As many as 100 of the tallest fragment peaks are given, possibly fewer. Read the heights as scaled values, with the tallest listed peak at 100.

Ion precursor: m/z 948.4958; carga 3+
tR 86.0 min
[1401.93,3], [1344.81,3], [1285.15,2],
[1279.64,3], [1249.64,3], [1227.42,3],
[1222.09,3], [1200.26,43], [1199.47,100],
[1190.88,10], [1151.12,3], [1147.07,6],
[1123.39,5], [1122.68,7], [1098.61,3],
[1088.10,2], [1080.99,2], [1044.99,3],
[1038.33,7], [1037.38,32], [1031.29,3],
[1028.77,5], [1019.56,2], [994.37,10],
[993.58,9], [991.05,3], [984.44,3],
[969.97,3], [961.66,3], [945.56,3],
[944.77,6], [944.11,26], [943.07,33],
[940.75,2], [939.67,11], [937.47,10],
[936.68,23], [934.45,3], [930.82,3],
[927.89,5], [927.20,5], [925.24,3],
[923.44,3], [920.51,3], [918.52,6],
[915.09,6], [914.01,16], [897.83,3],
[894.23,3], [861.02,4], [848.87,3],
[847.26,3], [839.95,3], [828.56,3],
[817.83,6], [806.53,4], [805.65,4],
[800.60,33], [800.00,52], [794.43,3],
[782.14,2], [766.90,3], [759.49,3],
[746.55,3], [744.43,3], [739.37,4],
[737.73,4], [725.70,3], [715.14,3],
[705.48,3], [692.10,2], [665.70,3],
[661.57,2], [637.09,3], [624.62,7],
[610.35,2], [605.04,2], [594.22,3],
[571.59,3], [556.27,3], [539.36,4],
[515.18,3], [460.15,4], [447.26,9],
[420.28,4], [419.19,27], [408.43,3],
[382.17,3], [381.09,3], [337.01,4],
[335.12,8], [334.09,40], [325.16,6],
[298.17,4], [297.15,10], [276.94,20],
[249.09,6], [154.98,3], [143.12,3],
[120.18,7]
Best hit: FEGIPGGISTGGNVAAALELAGRPEFQGK
P(correct): 0.90
Calculated monoisotopic mass: 2842.4614 Da
Precursor neutral mass: 2842.466 Da
Residues whose order the peaks leave open: F1-E2, P5-I8, G11-A17, L18-A21, G22-K29
Assigned peaks: 918.52: y8, 1344.81: y12, 943.07: y19++, 993.58: y20++, 1037.38: y21++, 1199.47: y25++, 800.00: y25+++, 276.94: b2, 334.09: b3, 447.26: b4, 249.09: a2, 419.19: a4

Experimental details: Sample species: Methylorubrum extorquens PA1. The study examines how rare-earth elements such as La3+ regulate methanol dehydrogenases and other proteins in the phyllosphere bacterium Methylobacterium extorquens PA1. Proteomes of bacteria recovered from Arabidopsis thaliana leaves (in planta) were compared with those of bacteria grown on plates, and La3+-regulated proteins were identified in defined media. Experimental condition: strain: PA1; material: bacterial cells; setting: in planta (Arabidopsis thaliana phyllosphere). The protease used was trypsin. The instrument was Orbitrap Fusion, and the fragmentation method was HCD. Fragment tolerance: 0.5 m/z.